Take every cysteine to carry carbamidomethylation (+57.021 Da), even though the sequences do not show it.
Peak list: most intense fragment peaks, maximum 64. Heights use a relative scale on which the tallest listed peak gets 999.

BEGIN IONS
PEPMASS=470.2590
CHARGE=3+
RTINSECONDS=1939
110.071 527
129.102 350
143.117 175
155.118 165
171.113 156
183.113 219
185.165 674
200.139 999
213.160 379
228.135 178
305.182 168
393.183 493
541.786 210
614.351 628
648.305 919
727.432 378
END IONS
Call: NLVALIHPMDGTK
Match confidence: 90%
Also possible: none found
Molecular formula: C62H105N17O18S | Precursor error: +0.5 ppm | Intensity explained: 79% | From protein: fructose-bisphosphatase (BN1205_043910, B6KIC4) | Position in protein: 141-153
Ion assignments:
305.18,y3+
648.31,y6+
393.18,y7++
541.79,y10++
228.14,b2+
129.10,y1-H2O+
200.14,a2+
143.12,internal-VA-CO
171.11,internal-VA
185.17,internal-LV-CO
213.16,internal-LV
110.07,Imm-H

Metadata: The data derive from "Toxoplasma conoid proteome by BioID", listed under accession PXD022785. Species of origin: Toxoplasma gondii RH. The sample: strain: RH Δku80 TATi; material: tachyzoites; treatment: biotin; dose: 150 µM; time: 24 h; medium: ED1 medium in human foreskin fibroblasts; extract: streptavidin pulldown. Enzymatic digestion was performed using trypsin. For these measurements the instrument was Q Exactive.